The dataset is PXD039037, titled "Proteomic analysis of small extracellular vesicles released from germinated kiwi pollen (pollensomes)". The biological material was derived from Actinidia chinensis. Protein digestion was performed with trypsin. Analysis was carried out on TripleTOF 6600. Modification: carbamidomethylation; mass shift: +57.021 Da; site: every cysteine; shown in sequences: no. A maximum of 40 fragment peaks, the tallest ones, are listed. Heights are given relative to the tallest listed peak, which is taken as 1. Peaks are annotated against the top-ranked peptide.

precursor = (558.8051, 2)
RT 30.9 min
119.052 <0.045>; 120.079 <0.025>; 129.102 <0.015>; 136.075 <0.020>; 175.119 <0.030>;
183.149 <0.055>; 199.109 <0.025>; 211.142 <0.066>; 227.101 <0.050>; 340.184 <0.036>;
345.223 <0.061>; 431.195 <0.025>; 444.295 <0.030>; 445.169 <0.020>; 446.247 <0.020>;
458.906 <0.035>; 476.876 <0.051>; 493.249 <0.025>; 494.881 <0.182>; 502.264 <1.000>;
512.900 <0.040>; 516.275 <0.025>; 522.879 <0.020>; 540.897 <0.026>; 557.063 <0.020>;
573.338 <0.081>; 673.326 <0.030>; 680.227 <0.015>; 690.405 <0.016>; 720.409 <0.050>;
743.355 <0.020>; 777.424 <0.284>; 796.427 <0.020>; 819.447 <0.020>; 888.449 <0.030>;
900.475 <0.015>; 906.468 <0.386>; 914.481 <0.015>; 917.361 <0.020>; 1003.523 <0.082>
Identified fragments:
175.12 → y1 +R
345.22 → y3 +VA
444.30 → y4 +V
573.34 → y5 +E
720.41 → y6 +F
777.42 → y7 +G
906.47 → y8 +E
1003.52 → y9 +P
502.26 → y9(2+)
211.14 → b2 +LP
340.18 → b3 +E
673.33 → b6 +GFE
888.45 → y8-H2O
183.15 → a2
199.11 → internal PE-CO
227.10 → internal PE
431.20 → internal PEGF
120.08 → imm(F)
Best candidate: LPEGFEVVAR
Confidence: 99%
Precursor error: -1.7 ppm | Bond coverage: 8 of 9 | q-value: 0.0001 | Protein's organism: Actinidia chinensis | Precursor neutral mass: 1115.596 Da